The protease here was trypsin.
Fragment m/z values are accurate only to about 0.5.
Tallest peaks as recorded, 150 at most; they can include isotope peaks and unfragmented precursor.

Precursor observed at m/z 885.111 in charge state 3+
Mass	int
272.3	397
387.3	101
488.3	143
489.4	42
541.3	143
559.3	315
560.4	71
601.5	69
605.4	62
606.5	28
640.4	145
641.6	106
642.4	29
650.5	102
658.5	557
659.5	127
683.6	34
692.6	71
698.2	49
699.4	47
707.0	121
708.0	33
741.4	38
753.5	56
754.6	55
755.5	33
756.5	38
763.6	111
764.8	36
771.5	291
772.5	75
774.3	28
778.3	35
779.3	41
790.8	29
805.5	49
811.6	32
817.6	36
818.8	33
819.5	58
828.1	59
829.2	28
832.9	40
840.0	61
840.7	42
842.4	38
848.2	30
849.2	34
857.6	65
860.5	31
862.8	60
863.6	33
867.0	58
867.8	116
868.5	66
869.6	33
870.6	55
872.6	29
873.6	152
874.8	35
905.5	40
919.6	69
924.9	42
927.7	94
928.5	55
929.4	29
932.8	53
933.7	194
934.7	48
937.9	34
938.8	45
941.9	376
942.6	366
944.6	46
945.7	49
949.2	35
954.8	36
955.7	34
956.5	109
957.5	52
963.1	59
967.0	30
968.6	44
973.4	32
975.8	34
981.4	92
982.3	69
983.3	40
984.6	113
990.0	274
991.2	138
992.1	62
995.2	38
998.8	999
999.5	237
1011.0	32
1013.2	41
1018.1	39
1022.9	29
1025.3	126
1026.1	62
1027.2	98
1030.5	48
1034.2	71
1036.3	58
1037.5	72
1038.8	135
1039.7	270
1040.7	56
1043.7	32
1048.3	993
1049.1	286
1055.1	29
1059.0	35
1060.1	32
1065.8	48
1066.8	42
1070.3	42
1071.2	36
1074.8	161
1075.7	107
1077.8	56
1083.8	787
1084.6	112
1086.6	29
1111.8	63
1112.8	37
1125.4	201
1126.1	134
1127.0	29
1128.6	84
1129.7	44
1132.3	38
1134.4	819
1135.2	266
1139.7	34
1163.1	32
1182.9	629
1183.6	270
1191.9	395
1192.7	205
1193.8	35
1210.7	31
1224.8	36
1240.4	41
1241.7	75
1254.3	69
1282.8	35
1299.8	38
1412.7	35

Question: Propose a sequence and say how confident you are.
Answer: {"DEGAFHEAVTNQILEDLIVATDPR": 0.99}

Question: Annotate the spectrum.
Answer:
  272.3 y2
  387.3 y3
  488.3 y4
  489.4 y4 isotope
  541.3 y5-H2O
  559.3 y5
  560.4 y5 isotope
  640.4 y6-H2O
  650.5 b12++
  658.5 y6
  659.5 y6 isotope
  707.0 b13++
  753.5 y7-H2O
  763.6 b14++
  771.5 y7
  772.5 y7 isotope
  941.9 b17++
  956.5 b9
  957.5 b9 isotope
  998.8 b18++
  1048.3 b19++
  1074.8 b20-H2O++
  1083.8 b20++
  1125.4 b21-H2O++
  1128.6 y10
  1129.7 y10 isotope
  1134.4 b21++
  1182.9 b22-H2O++
  1191.9 b22++
  1241.7 y11
  1412.7 b13

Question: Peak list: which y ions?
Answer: y2, y3, y4, y5, y6, y7, y10 and y11.